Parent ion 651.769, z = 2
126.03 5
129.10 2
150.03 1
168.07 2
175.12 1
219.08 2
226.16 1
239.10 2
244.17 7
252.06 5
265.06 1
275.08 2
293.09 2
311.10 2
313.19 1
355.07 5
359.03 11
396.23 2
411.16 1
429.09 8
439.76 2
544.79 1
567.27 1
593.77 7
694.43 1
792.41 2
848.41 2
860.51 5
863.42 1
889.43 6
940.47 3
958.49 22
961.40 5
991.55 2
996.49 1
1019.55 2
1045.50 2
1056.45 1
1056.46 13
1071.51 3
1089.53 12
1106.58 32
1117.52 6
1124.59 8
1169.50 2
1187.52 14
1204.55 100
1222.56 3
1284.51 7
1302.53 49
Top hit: DMPS[Phospho]PKRS[Phospho]PK
ID confidence: confident
Chemical formula: C48H85N15O21P2S | Calculated monoisotopic mass: 1301.5240 Da | Explained intensity: 36% | Order not fixed by the main ion series: P3-S4, P5-K6, P9-K10
What each peak is:
129.10	y1-H2O
219.08	a2
226.16	y2-H2O
244.17	y2
313.19	y3-H3PO4
411.16	y3
567.27	y4
694.43	y6-H3PO4
792.41	y6
958.49	y8-H3PO4
961.40	b8-H3PO4
1056.46	y8
1089.53	y9-H3PO4
1169.50	y9-H2O
1187.52	y9
1302.53	precursor

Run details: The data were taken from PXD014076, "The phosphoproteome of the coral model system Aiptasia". Sample: Exaiptasia diaphana. The sample: material: whole anemones; extract: TiO2 phosphopeptide enrichment after high pH fractionation. Protease: trypsin. Charge deconvolution was applied to those fragments whose charge was readable.